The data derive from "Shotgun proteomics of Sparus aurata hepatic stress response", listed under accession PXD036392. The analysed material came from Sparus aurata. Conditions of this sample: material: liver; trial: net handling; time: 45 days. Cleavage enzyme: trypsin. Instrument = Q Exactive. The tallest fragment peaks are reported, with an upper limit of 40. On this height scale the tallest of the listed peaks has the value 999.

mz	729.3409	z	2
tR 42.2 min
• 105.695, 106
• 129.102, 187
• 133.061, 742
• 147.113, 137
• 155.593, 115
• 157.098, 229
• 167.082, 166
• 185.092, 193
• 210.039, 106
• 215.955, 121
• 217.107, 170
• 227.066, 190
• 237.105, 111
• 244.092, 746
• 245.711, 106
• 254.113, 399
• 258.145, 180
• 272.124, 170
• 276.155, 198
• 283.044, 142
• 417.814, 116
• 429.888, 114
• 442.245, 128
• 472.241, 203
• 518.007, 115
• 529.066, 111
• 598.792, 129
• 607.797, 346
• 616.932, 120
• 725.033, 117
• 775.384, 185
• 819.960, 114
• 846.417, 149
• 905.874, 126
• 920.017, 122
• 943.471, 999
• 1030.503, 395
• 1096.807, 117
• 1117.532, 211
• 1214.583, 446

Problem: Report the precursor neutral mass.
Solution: Mass (neutral) 1456.667 Da, computed as (m/z − 1.00728) × 2.

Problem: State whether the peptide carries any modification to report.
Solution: Nope.

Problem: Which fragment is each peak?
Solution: 943.471 -> y(8), 244.092 -> b(2), 1214.583 -> y(11), 254.113 -> internal-PSS-H2O, 1030.503 -> y(9), 607.797 -> y(11) 2+, 157.098 -> internal-PS-CO, 1117.532 -> y(10), 472.241 -> y(8) 2+, 276.155 -> y(2), 185.092 -> internal-PS, 227.066 -> b(2)-NH3, 129.102 -> y(1)-H2O, 775.384 -> y(6), 258.145 -> y(2)-H2O, 272.124 -> internal-PSS, 167.082 -> internal-PS-H2O, 846.417 -> y(7), 147.113 -> y(1), 598.792 -> y(11)-H2O 2+

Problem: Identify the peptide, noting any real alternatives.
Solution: DQPSSPAEQLEEK
Posterior probability: 99%

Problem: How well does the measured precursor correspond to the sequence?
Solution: A theoretical m/z of 729.3414 puts the error at -0.6 ppm.

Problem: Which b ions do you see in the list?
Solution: b2.

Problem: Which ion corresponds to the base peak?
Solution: That peak, m/z 943.471, is y(8): the last 8 residues (PAEQLEEK), charge 1+.